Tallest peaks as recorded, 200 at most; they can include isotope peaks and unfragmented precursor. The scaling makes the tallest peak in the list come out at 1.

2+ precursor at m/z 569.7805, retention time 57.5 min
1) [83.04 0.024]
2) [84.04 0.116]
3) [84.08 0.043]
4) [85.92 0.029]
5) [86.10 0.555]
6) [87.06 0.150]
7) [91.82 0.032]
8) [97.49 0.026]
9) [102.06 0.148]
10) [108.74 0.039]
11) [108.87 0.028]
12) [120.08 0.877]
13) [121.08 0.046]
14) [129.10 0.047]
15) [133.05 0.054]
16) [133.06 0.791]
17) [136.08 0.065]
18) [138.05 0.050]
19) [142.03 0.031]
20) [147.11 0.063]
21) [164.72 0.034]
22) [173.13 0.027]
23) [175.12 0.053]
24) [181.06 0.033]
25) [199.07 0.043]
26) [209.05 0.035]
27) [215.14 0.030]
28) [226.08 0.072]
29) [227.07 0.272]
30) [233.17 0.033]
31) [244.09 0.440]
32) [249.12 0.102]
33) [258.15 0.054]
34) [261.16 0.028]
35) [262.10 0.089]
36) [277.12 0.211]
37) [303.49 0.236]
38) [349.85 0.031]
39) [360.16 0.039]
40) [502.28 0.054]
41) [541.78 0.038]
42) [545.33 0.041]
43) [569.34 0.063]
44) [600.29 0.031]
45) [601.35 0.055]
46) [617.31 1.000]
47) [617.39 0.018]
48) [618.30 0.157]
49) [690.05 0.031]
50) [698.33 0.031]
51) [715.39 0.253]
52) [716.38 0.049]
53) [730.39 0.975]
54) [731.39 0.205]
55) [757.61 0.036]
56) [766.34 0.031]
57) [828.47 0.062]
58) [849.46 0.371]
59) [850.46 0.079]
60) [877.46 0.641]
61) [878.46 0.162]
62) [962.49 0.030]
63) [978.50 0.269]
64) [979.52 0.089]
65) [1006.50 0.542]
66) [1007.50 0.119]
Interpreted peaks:
m/z 133.06: y1
m/z 262.10: y2
m/z 258.15: b2
m/z 502.28: b4
m/z 617.31: b5
m/z 730.39: b6
m/z 877.46: b7
m/z 1006.50: b8
m/z 244.09: y2-H2O
m/z 766.34: y6-H2O
m/z 600.29: b5-NH3
m/z 849.46: a7
m/z 978.50: a8
m/z 233.17: LF-CO internal
m/z 249.12: FE-CO internal
m/z 261.16: LF internal
m/z 277.12: FE internal
m/z 360.16: PFD internal
m/z 84.04: imm. E-H2O
m/z 86.10: imm. L/I
m/z 87.06: imm. N
m/z 102.06: imm. E
m/z 120.08: imm. F
m/z 121.08: imm. F iso1
m/z 618.30: b5 iso1
m/z 731.39: b6 iso1
m/z 850.46: a7 iso1
m/z 878.46: b7 iso1
m/z 1007.50: b8 iso1
Candidate: RTPFDLFEN [99%]
PTMs: none | Chemical formula: C52H75N13O16 | Theoretical neutral mass: 1137.5455 Da | Error: +0.9 ppm | Cleavages seen: 6 of 8 | Protein: Heat shock protein 83 (Hsp83, P02828) | Neutral mass: 1137.546 Da

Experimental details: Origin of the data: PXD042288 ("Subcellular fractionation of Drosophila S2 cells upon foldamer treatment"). The sample was prepared from Drosophila melanogaster. Sample conditions: material: cultured cells; medium: Schneider's Drosophila medium; time: 48 h. The protein sample was treated with trypsin for digestion. The peptide ions were fragmented by HCD; the mass spectrometer was Q Exactive HF.